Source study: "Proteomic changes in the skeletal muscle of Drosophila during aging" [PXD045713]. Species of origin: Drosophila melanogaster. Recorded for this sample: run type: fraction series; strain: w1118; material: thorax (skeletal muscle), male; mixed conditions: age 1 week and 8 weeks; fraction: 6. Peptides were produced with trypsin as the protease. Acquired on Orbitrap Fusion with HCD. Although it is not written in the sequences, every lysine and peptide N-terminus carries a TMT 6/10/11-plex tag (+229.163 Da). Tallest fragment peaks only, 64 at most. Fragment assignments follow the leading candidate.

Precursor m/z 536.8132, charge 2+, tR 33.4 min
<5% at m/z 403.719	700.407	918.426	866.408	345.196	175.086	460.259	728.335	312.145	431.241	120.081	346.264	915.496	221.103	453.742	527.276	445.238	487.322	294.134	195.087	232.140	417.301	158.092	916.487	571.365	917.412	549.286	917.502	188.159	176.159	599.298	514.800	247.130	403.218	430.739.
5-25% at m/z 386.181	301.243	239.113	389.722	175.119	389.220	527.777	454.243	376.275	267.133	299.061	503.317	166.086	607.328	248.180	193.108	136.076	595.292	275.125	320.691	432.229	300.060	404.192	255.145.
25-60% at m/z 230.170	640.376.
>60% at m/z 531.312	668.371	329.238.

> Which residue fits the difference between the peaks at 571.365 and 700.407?
A difference of 129.042 is observed; it matches glutamate (E), residue mass 129.043.

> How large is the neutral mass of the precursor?
1071.612 Da; that is (m/z − 1.00728) times 2.

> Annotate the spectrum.
175.119 y1 | 329.238 b1 | 571.365 b3 | 700.407 b4 | 158.092 y1-NH3 | 255.145 y2-NH3 | 301.243 a1 | 230.170 intact tag

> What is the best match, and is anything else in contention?
VIEETPR (95%)

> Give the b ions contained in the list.
b1, b3 and b4.

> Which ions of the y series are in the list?
y1.